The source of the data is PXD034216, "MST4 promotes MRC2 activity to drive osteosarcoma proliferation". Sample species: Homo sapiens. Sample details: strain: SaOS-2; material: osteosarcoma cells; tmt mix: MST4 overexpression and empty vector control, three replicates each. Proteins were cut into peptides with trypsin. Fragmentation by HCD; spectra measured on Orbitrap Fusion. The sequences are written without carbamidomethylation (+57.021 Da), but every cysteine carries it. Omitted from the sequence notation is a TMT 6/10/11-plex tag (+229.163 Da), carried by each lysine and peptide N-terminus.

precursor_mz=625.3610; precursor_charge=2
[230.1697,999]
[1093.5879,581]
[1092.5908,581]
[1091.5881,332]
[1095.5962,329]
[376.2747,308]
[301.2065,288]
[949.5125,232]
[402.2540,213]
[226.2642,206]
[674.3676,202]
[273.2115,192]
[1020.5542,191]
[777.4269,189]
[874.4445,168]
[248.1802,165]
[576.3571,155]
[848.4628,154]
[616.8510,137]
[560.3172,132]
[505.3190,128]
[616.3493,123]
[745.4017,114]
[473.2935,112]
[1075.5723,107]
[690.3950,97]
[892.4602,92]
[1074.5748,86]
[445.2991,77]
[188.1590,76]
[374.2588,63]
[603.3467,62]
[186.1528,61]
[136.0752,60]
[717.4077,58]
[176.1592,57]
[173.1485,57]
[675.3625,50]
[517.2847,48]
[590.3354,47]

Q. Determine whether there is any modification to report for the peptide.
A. No, none to report.

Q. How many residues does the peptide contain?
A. Residues: 8.

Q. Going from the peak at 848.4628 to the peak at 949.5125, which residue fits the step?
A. A difference of 101.0497 is observed; it matches threonine (T), residue mass 101.0477.

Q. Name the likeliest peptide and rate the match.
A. ATASNAEK, 0.99

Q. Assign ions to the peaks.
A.
| m/z | ion |
|---|---|
| 376.2747 | y1 |
| 505.3190 | y2 |
| 576.3571 | y3 |
| 690.3950 | y4 |
| 777.4269 | y5 |
| 848.4628 | y6 |
| 949.5125 | y7 |
| 301.2065 | b1 |
| 402.2540 | b2 |
| 473.2935 | b3 |
| 560.3172 | b4 |
| 674.3676 | b5 |
| 745.4017 | b6 |
| 874.4445 | b7 |
| 273.2115 | a1 |
| 374.2588 | a2 |
| 445.2991 | a3 |
| 717.4077 | a6 |
| 616.3493 | p-H2O 2+ |
| 616.8510 | p-NH3 2+ |
| 230.1697 | intact tag |

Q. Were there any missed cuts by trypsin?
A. None.

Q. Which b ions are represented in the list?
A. b1, b2, b3, b4, b5, b6 and b7.

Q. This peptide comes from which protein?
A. Tuberin (TSC2, P49815), residues 1484 to 1491.

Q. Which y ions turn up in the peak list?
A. y1, y2, y3, y4, y5, y6 and y7.